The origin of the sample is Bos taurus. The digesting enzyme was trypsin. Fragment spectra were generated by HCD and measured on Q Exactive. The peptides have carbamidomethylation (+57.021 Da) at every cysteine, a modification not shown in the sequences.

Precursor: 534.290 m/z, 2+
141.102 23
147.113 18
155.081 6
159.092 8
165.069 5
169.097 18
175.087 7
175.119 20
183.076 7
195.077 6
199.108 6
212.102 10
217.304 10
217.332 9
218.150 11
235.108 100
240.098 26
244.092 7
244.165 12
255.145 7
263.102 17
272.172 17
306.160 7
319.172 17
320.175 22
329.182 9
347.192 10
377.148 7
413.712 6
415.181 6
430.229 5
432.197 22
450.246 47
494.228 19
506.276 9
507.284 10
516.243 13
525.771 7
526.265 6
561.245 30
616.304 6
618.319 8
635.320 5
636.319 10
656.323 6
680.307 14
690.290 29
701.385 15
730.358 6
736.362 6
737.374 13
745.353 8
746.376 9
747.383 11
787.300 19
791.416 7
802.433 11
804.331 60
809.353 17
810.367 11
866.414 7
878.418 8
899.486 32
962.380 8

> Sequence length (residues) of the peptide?
It contains 11 residues.

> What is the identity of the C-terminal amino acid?
Lysine, symbol K.

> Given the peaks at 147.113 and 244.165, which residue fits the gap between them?
Peak-to-peak difference 97.052; matches proline (P), residue mass 97.053.

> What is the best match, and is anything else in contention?
PAPTTDAVAPK
Confidence: very likely

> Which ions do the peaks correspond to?
141.102: a2, 147.113: y1, 169.097: b2, 244.165: y2, 450.246: y9 2+, 701.385: y7, 802.433: y8, 899.486: y9

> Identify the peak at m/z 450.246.
Identity of m/z 450.246: y9 2+ - the last 9 residues (PTTDAVAPK), charge 2+.